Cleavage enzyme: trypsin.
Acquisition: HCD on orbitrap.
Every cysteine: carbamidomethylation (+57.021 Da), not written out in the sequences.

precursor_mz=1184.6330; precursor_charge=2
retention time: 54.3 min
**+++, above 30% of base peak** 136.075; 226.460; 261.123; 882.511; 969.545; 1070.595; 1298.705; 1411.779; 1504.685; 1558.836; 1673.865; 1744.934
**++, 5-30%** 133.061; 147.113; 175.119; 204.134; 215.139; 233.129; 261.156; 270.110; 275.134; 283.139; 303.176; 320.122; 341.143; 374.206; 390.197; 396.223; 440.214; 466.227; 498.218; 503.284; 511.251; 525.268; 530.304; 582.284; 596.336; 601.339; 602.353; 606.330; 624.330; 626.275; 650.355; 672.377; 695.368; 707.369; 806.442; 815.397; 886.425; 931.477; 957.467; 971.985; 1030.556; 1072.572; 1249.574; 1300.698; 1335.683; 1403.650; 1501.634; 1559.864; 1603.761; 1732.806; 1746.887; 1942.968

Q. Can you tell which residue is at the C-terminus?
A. Residue: arginine (R).

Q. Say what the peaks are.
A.
175.119	y1 +R
303.176	y2 +Q
530.304	y4 +NI
601.339	y5 +A
672.377	y6 +A
882.511	y8 +PI
969.545	y9 +S
1070.595	y10 +T
1298.705	y12 +DI
1411.779	y13 +I
1558.836	y14 +F
1673.865	y15 +D
1744.934	y16 +A
525.268	b6
624.330	b7 +V
695.368	b8 +A
957.467	b10 +DF
606.330	b7-18
596.336	a7
215.139	int(IT)
270.110	int(GPD)
341.143	int(AGPD)
498.218	int(PDVAD)

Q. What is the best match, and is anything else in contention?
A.
1. IAAGPDVADFIDITSPIAANIQR (0.99)

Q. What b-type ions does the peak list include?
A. b6, b7, b8 and b10.

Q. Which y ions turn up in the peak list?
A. y1, y2, y4, y5, y6, y8, y9, y10, y12, y13, y14, y15 and y16.

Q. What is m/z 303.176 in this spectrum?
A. The ion at m/z 303.176 is y2, corresponding to the last 2 residues (QR), charge 1+.